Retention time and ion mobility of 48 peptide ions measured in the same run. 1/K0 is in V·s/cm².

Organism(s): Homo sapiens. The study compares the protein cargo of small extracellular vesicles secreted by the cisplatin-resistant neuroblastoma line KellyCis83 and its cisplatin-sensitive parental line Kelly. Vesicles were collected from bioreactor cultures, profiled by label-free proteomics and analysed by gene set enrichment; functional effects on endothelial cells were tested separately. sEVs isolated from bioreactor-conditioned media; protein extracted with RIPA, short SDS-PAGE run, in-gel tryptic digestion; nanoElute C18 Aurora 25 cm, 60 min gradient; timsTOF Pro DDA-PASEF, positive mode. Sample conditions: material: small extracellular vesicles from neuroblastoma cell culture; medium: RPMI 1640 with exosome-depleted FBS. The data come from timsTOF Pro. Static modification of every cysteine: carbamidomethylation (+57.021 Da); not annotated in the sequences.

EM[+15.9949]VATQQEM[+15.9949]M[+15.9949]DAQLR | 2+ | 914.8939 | 16.1 min | 1.063
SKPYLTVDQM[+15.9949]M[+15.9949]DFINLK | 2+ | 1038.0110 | 34.8 min | 1.168
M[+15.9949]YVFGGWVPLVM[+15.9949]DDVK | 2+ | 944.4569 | 51.0 min | 1.139
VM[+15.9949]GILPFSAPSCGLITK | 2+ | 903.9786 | 45.4 min | 1.127
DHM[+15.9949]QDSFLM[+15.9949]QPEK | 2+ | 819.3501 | 18.7 min | 1.029
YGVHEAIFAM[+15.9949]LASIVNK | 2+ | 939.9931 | 47.7 min | 1.139
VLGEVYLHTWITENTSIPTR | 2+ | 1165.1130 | 44.8 min | 1.306
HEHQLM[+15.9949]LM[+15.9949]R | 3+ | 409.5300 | 9.7 min | 0.722
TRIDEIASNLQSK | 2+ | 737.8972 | 23.6 min | 0.993
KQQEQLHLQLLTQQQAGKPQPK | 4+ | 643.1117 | 20.6 min | 0.919
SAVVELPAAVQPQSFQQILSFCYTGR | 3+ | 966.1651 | 56.8 min | 1.026
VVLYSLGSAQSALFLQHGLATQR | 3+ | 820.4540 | 45.0 min | 1.038
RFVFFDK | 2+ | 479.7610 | 27.7 min | 0.795
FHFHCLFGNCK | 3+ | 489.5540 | 25.0 min | 0.757
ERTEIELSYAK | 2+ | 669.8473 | 19.4 min | 0.953
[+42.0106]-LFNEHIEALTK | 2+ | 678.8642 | 38.5 min | 0.984
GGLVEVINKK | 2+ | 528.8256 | 17.6 min | 0.870
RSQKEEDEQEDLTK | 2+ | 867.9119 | 9.2 min | 1.045
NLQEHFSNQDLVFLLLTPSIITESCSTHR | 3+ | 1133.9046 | 56.8 min | 1.287
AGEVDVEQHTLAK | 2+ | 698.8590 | 15.0 min | 0.981
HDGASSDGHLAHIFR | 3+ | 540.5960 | 14.9 min | 0.866
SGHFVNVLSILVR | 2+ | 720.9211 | 46.1 min | 1.013
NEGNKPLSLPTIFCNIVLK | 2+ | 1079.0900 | 51.2 min | 1.207
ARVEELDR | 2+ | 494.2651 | 10.2 min | 0.813
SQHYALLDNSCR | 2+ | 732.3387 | 17.3 min | 0.983
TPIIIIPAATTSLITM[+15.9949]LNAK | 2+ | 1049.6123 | 56.5 min | 1.344
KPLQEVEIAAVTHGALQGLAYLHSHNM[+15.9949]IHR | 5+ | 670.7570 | 40.5 min | 0.886
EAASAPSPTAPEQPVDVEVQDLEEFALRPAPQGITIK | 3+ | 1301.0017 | 53.9 min | 1.171
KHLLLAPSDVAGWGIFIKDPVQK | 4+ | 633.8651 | 43.2 min | 0.908
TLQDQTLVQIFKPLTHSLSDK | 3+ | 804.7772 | 46.3 min | 1.009
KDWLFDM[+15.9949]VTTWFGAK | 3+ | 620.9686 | 54.0 min | 0.834
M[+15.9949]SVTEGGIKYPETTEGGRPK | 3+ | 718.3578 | 16.0 min | 0.954
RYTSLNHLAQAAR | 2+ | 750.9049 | 13.8 min | 1.006
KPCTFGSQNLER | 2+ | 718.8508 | 13.6 min | 0.967
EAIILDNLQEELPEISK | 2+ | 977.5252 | 49.5 min | 1.140
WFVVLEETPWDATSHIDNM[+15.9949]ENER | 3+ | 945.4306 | 48.6 min | 0.969
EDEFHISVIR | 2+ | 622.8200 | 29.5 min | 0.914
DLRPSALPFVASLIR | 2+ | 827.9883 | 52.1 min | 1.071
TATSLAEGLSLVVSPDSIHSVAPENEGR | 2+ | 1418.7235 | 44.9 min | 1.397
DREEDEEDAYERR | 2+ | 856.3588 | 10.4 min | 1.013
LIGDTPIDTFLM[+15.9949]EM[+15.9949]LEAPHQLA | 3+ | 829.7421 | 57.1 min | 0.979
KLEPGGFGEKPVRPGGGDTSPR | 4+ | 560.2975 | 14.8 min | 0.878
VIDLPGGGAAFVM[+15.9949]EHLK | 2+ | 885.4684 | 38.8 min | 1.226
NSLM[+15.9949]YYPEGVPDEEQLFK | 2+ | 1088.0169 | 42.2 min | 1.184
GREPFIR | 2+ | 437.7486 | 12.4 min | 0.769
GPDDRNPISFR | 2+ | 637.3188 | 19.6 min | 0.918
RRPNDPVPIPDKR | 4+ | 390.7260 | 11.3 min | 0.739
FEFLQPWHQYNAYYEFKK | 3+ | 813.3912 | 41.0 min | 0.974